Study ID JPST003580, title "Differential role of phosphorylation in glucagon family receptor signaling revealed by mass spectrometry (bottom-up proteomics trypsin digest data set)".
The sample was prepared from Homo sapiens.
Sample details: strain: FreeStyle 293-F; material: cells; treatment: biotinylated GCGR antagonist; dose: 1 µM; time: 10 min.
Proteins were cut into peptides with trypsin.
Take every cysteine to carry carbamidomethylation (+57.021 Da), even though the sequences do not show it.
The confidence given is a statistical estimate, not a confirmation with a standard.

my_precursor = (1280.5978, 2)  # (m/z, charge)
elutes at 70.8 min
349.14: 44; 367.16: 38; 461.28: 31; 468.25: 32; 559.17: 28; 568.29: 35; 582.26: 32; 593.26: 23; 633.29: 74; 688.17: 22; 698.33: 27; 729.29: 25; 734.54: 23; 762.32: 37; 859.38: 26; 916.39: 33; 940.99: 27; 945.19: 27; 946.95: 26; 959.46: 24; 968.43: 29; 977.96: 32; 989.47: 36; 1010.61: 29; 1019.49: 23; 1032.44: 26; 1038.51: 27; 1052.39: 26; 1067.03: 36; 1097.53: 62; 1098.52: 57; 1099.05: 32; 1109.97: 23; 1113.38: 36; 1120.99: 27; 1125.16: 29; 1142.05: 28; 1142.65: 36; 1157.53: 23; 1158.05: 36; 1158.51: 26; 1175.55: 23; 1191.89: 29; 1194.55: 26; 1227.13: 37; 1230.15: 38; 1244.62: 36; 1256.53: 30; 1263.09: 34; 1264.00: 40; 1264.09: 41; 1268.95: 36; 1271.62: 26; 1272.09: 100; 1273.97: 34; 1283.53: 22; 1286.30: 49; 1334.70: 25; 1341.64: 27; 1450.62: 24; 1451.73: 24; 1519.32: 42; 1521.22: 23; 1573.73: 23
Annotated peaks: [(367.16, "y_4"), (582.26, "y_7"), (729.29, "b_7-NH3"), (859.38, "b_8"), (977.96, "y_20-H2O++"), (1097.53, "b_21++"), (1272.09, "precursor-NH3++"), (1573.73, "y_16")]
Match: LADQCTGLQGFLVFHSFGGGTGSGF
Probability correct: 35%
Other contenders: something else [65%]
Precursor neutral mass: 2559.181 Da